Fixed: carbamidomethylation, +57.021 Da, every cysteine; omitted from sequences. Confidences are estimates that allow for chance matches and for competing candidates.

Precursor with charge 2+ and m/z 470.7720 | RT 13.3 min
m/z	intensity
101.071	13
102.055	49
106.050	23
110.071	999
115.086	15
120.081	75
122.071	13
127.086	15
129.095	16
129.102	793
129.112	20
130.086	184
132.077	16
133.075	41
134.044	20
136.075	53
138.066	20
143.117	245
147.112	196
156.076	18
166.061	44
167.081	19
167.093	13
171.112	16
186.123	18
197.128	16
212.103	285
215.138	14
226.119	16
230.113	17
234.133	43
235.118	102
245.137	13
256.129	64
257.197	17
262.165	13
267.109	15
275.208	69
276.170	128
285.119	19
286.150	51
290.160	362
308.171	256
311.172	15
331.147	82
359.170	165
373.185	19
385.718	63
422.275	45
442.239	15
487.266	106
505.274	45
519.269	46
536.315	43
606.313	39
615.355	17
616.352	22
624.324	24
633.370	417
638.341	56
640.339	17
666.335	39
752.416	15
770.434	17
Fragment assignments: y1 at 147.112, y2 at 275.208, y3 at 422.275, y4 at 536.315, y5 at 633.370, y6 at 770.434, y6^2+ at 385.718, b2 at 171.112, b3 at 308.171, b5 at 519.269, b6 at 666.335, y1-H2O at 129.102, y1-NH3 at 130.086, y2-H2O at 257.197, b3-H2O at 290.160, a2 at 143.117, a6 at 638.341, int(PN) at 212.103, int(HP) at 235.118, int(FK) at 276.170, int(PNF) at 359.170, int(PNFK) at 487.266, imm H at 110.071, imm F at 120.081
Ranked matches:
1. GIHPNFKK - 99%
Mods: none; Molecular formula: C44H69N13O10; Matched intensity: 82%; Bond coverage: 6 of 7; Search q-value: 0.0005; Protein: Large ribosomal subunit protein bL31 (rpmE, Q03223); Location: 4-11; Taxon: Bacillus subtilis; Neutral mass: 939.529 Da

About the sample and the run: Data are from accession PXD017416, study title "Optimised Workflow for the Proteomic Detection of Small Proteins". The material is from Bacillus subtilis subsp. subtilis str. 168. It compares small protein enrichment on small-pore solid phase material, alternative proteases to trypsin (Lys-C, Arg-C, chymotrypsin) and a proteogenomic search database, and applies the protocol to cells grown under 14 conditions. The sample: strain: 168 trp+; material: cells (intracellular proteins); extract: Lys-C digest; method: Q Exactive, HCD. Cleavage enzyme: trypsin. Fragmentation method: HCD.